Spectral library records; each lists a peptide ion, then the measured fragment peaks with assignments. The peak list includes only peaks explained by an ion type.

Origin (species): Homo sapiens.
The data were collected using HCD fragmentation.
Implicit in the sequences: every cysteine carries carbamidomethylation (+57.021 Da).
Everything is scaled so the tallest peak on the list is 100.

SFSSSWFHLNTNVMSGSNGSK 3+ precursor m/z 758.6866
110.07	4	H immonium
120.08	15	F immonium
129.10	10	y1-H2O
159.09	6	W immonium
207.11	100	a2
216.10	3	int(NT)
235.11	27	b2
251.15	2	int(HL)
285.14	3	int(FH)
291.17	5	y3
304.13	5	b3-H2O
322.14	6	b3
391.17	2	b4-H2O
405.21	4	y4
492.25	4	y5
549.27	13	y6
618.29	3	y7-H2O
619.28	3	y7-NH3
636.30	36	y7
695.82	2	b12-H2O^2
714.84	3	y14-NH3^2
723.35	10	y14^2
749.33	2	y8-H2O
750.32	2	y8-NH3
754.36	2	b13^2
767.34	39	y8
796.89	4	y15^2
797.39	5	y15^2+i
866.41	9	y9
889.93	3	y16^2
933.44	5	y17^2
976.96	7	y18^2
980.46	6	y10
1011.47	4	y19-H2O^2
1011.97	10	y19-NH3^2
1020.48	26	y19^2
1081.51	5	y11
1178.52	3	y12-NH3
1195.55	11	y12
1308.64	6	y13
1408.64	2	b12
1445.70	4	y14
Reliability: high

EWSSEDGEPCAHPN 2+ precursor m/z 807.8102
102.06	5	a1
159.09	5	W immonium
199.07	8	int(SE-H2O)
217.08	5	int(SE)
230.11	16	y2
288.14	35	a2
298.12	42	b2-H2O
316.13	15	b2
329.13	6	int(PCA)
332.11	5	int(SED)
367.17	6	y3
385.15	8	b3-H2O
466.19	28	int(PCAH)
472.18	4	b4-H2O
695.29	100	y6
881.35	24	y8
996.39	27	y9
1125.42	13	y10
1212.45	8	y11
1299.49	20	y12
Reliability: high

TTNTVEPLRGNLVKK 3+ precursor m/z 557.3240
129.10	100	y1-H2O
130.09	78	y1-NH3
147.11	34	y1
173.13	3	int(TV-CO)
175.11	54	a2
185.09	11	b2-H2O
188.10	10	int(TN-CO)
198.09	8	int(TN-H2O)
201.12	5	int(TV)
203.10	37	b2
216.10	20	int(TN)
228.17	4	int(VK)
257.20	7	y2-H2O
275.21	24	y2
297.15	4	int(NTV-H2O)
299.13	6	b3-H2O
315.17	4	int(NTV)
317.14	5	b3
512.83	25	y9^2
568.35	5	y10-H2O^2
577.36	17	y10^2
626.89	17	y11^2
677.41	16	y12^2
725.43	7	y13-H2O^2
725.92	17	y13-NH3^2
734.43	45	y13^2
784.96	5	y14^2
1024.66	10	y9
1153.71	5	y10
Reliability: high

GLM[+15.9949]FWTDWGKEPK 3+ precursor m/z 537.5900
120.08	58	F immonium
129.10	67	y1-H2O
130.09	10	y1-NH3
143.12	100	a2
147.11	18	y1
159.09	60	W immonium
171.11	30	b2
186.12	7	int(GK)
226.15	17	y2-H2O
244.16	59	y2
251.15	5	y4^2
254.15	5	b3-CH4SO
267.12	25	int(M[+15.9949]F-CO)
295.11	9	int(M[+15.9949]F)
306.16	11	int(FW-CO)
318.15	12	b3
334.15	9	int(FW)
355.20	10	y3-H2O
364.19	5	y6-NH3^2
372.20	4	int(WGK)
372.70	8	y6^2
501.24	9	int(WGKE)
558.32	15	y5
573.78	8	y9^2
647.31	4	y10^2
744.40	14	y6
859.43	8	y7
960.47	21	y8
1146.56	9	y9
Reliability: fairly high

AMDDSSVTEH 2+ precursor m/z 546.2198
102.06	2	E immonium
104.05	16	M immonium
110.07	18	H immonium
156.08	45	y1
175.09	100	a2
187.11	27	int(SV)
203.07	3	int(DS)
203.08	35	b2
219.08	5	int(MD-CO)
231.06	4	int(DD)
231.10	2	int(TE)
247.08	12	int(MD)
267.11	9	y2-H2O
285.12	14	y2
318.11	7	b3
362.10	2	int(MDD)
386.17	30	y3
485.24	6	y4
554.25	2	y5-H2O
572.27	16	y5
659.30	23	y6
774.33	19	y7
871.34	9	y8-H2O
889.35	72	y8
Reliability: high